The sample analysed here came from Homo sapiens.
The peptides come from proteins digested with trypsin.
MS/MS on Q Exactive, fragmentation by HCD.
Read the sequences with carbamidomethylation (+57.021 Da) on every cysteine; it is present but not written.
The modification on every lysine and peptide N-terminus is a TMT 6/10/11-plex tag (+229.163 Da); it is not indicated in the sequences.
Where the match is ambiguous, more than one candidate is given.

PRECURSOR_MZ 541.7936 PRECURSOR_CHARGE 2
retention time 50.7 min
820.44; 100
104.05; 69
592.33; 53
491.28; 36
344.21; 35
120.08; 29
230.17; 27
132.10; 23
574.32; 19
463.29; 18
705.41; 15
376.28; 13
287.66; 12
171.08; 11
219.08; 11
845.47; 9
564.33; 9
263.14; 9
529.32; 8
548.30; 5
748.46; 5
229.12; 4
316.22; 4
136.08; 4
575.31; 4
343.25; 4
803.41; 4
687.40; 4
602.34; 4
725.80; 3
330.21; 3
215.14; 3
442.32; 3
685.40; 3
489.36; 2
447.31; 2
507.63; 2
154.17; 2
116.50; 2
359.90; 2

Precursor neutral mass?
First m/z − 1.00728, then × 2: 1081.573 Da.

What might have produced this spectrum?
NFTLDMI - firm

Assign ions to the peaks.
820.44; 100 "b5+"
104.05; 69 "imm(M)"
592.33; 53 "b3+"
491.28; 36 "b2+"
344.21; 35 "b1+"
120.08; 29 "imm(F)"
230.17; 27 "whole tag"
132.10; 23 "y1+"
574.32; 19 "b3-H2O+"
463.29; 18 "a2+"
705.41; 15 "b4+"
376.28; 13 "?"
287.66; 12 "?"
171.08; 11 "?"
219.08; 11 "?"
845.47; 9 "?"
564.33; 9 "a3+"
263.14; 9 "y2+"
529.32; 8 "?"
548.30; 5 "?"
748.46; 5 "?"
229.12; 4 "int. LD"
316.22; 4 "a1+"
136.08; 4 "?"
575.31; 4 "?"
343.25; 4 "?"
803.41; 4 "b5-NH3+"
687.40; 4 "b4-H2O+"
602.34; 4 "?"
725.80; 3 "?"
330.21; 3 "?"
215.14; 3 "int. TL"
442.32; 3 "?"
685.40; 3 "?"
489.36; 2 "?"
447.31; 2 "?"
507.63; 2 "?"
154.17; 2 "?"
116.50; 2 "?"
359.90; 2 "?"